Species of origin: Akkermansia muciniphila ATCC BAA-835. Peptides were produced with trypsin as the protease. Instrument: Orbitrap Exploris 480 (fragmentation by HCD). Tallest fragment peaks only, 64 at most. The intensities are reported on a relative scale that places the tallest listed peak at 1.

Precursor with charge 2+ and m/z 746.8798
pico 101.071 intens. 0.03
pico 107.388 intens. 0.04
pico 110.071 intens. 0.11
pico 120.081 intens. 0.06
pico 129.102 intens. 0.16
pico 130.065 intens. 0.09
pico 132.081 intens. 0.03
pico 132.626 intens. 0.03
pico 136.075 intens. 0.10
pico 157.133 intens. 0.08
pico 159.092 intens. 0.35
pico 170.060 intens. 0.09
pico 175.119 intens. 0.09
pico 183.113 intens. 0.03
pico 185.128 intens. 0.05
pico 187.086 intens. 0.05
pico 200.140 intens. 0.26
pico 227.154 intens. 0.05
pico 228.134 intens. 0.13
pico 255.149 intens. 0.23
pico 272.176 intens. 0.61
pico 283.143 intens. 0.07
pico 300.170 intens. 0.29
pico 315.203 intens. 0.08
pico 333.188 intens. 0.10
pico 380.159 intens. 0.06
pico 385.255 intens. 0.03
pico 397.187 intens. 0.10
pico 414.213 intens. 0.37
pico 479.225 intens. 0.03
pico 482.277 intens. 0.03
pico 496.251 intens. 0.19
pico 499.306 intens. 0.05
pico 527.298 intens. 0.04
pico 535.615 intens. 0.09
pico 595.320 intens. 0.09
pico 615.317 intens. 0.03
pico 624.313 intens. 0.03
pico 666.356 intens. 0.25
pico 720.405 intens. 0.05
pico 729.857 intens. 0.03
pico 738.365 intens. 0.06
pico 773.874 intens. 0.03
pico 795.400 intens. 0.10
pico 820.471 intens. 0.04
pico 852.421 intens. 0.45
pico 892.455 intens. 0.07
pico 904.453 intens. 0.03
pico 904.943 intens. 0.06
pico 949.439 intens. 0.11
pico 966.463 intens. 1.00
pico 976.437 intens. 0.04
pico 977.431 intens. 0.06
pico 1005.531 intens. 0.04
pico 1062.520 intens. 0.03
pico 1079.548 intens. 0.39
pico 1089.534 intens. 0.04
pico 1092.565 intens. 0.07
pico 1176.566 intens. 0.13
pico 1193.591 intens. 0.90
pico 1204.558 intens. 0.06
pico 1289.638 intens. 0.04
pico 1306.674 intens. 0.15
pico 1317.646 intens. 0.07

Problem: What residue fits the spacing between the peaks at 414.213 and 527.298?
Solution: The step is 113.085; leucine or isoleucine (L/I) has residue mass 113.084 and matches it.

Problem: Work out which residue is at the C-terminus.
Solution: Arginine, written R.

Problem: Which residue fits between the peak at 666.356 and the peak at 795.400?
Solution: Measured gap 129.044 versus residue mass 129.043: a match to glutamate (E).

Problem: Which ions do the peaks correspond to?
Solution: {"175.119": "y1 +R", "333.188": "y3 +GT", "496.251": "y4 +Y", "595.320": "y5 +V", "666.356": "y6 +A", "795.400": "y7 +E", "852.421": "y8 +G", "966.463": "y9 +N", "1079.548": "y10 +I", "1193.591": "y11 +N", "1306.674": "y12 +L", "300.170": "b2 +WL", "414.213": "b3 +N", "527.298": "b4 +I", "479.225": "y4-NH3", "949.439": "y9-NH3", "1062.520": "y10-NH3", "1176.566": "y11-NH3", "1289.638": "y12-NH3", "397.187": "b3-NH3", "624.313": "b5-NH3", "272.176": "a2", "499.306": "a4", "738.365": "precursor-NH3++", "200.140": "internal LN-CO", "228.134": "internal LN", "136.075": "immonium Y", "159.092": "immonium W"}

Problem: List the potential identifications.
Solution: WLNINGEAVYGTR - 99%

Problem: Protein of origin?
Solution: alpha-L-fucosidase (Amuc_0010, B2UL68), residues 416 to 428.

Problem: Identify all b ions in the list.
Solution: b2, b3 and b4.

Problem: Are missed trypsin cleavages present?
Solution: No, none.